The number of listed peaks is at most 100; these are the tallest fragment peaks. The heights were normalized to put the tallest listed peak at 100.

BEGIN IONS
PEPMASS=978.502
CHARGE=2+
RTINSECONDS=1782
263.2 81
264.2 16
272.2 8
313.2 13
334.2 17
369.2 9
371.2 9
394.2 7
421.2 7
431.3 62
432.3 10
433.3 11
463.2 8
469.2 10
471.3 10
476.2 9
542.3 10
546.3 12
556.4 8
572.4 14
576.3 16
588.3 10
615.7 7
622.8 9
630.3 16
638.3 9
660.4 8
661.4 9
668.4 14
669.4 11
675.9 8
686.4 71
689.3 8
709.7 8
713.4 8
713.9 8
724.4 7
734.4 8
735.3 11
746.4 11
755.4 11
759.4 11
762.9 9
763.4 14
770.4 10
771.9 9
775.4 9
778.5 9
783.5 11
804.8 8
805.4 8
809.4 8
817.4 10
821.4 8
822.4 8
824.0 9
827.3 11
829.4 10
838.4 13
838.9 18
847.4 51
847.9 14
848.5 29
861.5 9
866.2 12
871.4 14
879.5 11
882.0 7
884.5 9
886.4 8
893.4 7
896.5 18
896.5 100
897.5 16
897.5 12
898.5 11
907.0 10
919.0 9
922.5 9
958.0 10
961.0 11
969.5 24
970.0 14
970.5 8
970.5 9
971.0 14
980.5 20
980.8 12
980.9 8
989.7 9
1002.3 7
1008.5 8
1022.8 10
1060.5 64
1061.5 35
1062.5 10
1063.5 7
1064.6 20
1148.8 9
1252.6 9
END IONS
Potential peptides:
#1 TQKITNPLPAASSTDPAPF - 0.99
Chemical formula: C87H138N22O29 | Explained intensity: 44% | Order not shown by the fragments: T1-I4, P9-A10, S13-T14, P18-F19
Peak identities: 263.2: y2; 334.2: y3; 431.3: y4; 546.3: y5; 734.4: y7; 821.4: y8; 1060.5: y11; 471.3: b4; 572.4: b5; 686.4: b6; 783.5: b7; 896.5: b8; 1064.6: b10; 847.4: b17 2+; 668.4: b6-H2O; 879.5: b8-NH3; 969.5: parent-H2O 2+; 432.3: y4 isotope; 897.5: b8 isotope; 1061.5: y11 isotope

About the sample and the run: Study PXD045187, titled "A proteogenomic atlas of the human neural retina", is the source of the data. The sample comes from Homo sapiens. Sample details: material: neural retina; clinical group: healthy (no visual impairment). Enzymatic digestion was performed using chymotrypsin. Tandem mass spectra were obtained on timsTOF Pro 2. Fragment tolerance: 0.5 m/z.